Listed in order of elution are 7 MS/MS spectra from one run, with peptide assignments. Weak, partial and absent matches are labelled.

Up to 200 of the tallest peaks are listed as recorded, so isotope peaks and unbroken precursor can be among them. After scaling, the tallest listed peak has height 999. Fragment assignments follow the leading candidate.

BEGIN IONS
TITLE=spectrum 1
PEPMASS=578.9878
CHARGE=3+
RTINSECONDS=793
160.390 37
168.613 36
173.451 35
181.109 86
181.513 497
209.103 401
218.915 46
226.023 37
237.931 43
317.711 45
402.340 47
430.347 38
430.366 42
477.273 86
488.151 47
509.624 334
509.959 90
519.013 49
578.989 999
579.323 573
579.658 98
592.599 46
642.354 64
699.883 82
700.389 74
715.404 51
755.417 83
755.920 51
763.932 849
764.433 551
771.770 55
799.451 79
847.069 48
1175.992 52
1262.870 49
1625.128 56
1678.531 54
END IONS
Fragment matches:
  715.404 y15++
  477.273 y15+++
  763.932 y16++
  509.624 y16+++
  799.451 y17++
  209.103 b2
  755.417 y16-NH3++
  181.109 a2
  578.989 precursor+++
  509.959 y16+++ iso1
  579.323 precursor+++ iso1
  579.658 precursor+++ iso2
  755.920 y16-NH3++ iso1
  764.433 y16++ iso1
Candidate: HAPPPGARPGAASPARPK
Certainty: 0.60
Also possible: anything else - 0.40

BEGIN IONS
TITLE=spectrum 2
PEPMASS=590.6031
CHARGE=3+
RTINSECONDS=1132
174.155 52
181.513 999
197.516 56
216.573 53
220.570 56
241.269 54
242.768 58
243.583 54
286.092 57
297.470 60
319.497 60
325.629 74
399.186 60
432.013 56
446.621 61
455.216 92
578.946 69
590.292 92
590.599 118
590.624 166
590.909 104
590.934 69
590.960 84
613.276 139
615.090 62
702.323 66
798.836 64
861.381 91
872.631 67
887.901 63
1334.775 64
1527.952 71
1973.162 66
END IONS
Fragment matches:
  455.216 y8++
  861.381 b9
Candidate: DYGGGAPRSGDFRSGDR
Certainty: 0.45
Also possible: anything else - 0.55

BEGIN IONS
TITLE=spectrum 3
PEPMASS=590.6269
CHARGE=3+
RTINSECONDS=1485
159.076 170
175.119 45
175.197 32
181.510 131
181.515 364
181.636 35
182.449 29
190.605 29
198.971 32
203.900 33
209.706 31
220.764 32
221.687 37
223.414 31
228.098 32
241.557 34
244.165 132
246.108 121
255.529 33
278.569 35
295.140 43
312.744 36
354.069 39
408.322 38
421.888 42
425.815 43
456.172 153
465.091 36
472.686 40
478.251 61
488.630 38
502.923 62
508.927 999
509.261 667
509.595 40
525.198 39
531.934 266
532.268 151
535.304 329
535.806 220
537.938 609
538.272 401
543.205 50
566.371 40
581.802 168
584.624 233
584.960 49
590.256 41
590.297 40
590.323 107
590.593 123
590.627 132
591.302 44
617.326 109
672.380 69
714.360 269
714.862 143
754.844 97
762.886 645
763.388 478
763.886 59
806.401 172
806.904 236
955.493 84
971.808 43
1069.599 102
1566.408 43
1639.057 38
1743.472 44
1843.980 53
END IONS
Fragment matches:
  244.165 y2
  617.326 y7
  1069.599 y11
  535.304 y11++
  714.360 y15++
  762.886 y16++
  508.927 y16+++
  806.401 y17++
  537.938 y17+++
  159.076 b2
  246.108 b3
  228.098 b3-H2O
  584.624 precursor-H2O+++
  590.627 precursor+++
  456.172 internal PGGED
  509.261 y16+++ iso1
  509.595 y16+++ iso2
  535.806 y11++ iso1
  538.272 y17+++ iso1
  584.960 precursor-H2O+++ iso1
  714.862 y15++ iso1
  763.388 y16++ iso1
  763.886 y16++ iso2
  806.904 y17++ iso1
Candidate: SASPGGEDPLNKSGSAAPK
Certainty: 0.90
Also possible: none
Monoisotopic mass: 1768.8592 Da; Precursor error: -0.2 ppm; Intensity explained: 69%

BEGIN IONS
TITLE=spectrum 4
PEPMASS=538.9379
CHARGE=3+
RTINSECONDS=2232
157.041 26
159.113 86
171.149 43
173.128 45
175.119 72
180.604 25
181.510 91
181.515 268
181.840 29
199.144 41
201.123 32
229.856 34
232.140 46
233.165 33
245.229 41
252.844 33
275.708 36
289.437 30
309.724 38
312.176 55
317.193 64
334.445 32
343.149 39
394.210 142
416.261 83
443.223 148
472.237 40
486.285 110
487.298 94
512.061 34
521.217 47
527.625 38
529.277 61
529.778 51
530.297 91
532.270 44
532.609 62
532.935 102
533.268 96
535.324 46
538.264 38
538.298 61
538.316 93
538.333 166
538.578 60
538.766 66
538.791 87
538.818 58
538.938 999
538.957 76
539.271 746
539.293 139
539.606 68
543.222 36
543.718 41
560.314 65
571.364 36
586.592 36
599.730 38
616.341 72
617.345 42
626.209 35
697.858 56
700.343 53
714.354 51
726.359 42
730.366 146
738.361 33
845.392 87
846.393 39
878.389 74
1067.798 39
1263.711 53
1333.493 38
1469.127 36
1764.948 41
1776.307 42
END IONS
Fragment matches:
  175.119 y1
  232.140 y2
  416.261 y4
  730.366 y7
  845.392 y8
  486.285 b4
  312.176 b5++
  443.223 b7++
  532.935 precursor-H2O+++
  538.938 precursor+++
  533.268 precursor-H2O+++ iso1
  539.271 precursor+++ iso1
  539.606 precursor+++ iso2
  846.393 y8 iso1
Candidate: RVVMHFDGPC(cam)IAGR
Certainty: 0.95
Also possible: none
Monoisotopic mass: 1613.7919 Da; Precursor error: -0.0 ppm; Intensity explained: 44%

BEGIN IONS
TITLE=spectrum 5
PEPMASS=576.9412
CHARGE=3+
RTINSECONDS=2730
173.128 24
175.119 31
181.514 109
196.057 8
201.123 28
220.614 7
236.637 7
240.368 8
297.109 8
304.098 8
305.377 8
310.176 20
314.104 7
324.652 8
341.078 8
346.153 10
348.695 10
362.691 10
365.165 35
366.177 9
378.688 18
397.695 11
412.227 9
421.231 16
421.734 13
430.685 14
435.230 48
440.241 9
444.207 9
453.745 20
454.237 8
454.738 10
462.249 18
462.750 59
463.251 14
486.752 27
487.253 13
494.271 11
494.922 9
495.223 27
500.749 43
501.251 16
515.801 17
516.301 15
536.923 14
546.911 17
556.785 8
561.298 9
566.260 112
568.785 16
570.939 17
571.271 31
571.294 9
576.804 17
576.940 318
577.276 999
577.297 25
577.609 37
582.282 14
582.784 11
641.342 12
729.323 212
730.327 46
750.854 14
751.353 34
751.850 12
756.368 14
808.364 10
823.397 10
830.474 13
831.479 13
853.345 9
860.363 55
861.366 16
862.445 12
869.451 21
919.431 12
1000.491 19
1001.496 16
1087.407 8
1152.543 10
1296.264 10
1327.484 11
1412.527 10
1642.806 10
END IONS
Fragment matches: nothing assigned
Candidate: unknown

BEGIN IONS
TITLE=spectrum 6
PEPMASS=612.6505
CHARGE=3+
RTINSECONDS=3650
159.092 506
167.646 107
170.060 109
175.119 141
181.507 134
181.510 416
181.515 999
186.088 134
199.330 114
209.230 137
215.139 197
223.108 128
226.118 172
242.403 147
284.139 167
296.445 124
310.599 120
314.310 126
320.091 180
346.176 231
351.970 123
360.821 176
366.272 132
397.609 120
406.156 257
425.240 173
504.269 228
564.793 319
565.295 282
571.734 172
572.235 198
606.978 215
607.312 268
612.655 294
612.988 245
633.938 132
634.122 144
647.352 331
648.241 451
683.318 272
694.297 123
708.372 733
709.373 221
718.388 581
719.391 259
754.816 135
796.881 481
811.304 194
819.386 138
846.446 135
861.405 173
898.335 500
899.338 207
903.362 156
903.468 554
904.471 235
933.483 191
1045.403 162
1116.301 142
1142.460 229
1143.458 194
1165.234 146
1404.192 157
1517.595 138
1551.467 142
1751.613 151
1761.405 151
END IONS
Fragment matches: nothing assigned
Candidate: unidentified

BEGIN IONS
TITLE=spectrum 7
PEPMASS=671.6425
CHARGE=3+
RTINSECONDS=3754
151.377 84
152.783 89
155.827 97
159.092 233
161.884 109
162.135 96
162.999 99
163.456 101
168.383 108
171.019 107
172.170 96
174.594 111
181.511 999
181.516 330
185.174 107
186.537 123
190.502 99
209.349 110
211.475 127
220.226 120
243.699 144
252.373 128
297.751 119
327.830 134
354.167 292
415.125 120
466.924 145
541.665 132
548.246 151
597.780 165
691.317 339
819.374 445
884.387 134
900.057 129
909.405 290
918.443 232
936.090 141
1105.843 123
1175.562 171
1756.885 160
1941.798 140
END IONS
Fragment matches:
  691.317 y5
  819.374 y6
  918.443 y7
  1175.562 y9
  354.167 b6++
  909.405 b8
  548.246 b9++
  597.780 b10++
  159.092 imm W
Candidate: FHNPNPMAWVQTNWDR
Certainty: 0.90
Also possible: none
Monoisotopic mass: 2011.9111 Da; Precursor error: -2.7 ppm; Intensity explained: 32%

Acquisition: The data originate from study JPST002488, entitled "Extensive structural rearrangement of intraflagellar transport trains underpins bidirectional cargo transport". The analysed material came from Chlamydomonas reinhardtii. Enzyme: trypsin. Instrument | Orbitrap Eclipse.